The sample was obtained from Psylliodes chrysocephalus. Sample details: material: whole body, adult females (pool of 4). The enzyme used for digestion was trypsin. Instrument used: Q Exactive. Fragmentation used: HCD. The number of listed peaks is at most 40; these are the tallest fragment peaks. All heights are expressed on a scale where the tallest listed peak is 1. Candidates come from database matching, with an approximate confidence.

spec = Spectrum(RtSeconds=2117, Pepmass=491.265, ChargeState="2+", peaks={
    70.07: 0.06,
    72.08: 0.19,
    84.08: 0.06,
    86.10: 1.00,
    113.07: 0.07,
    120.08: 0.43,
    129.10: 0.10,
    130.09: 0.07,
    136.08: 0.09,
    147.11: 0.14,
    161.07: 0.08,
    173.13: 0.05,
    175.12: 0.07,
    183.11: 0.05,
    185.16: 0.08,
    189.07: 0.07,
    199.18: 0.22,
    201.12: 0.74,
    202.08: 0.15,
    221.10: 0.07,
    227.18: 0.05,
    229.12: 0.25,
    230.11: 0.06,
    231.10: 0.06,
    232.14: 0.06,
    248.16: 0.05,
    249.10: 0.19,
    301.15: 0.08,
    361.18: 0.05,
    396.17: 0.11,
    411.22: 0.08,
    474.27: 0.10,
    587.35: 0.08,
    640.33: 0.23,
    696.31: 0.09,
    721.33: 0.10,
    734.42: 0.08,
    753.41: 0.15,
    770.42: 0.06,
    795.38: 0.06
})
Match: DLITQYTK
Probability correct: 99%
Modified residues: none; Molecular formula: C44H72N10O15; Theoretical neutral mass: 980.5179 Da; Intensity explained: 57%; Cleavages seen: 5 of 7; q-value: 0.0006; Measured neutral mass: 980.515 Da
Marked peaks: 84.08 [immonium K-NH3], 86.10 [immonium L/I], 129.10 [y1-H2O], 130.09 [y1-NH3], 136.08 [immonium Y], 147.11 [y1], 199.18 [int LI-CO], 201.12 [a2], 227.18 [int LI], 229.12 [b2], 230.11 [int TQ], 248.16 [y2], 411.22 [y3], 640.33 [y5], 753.41 [y6]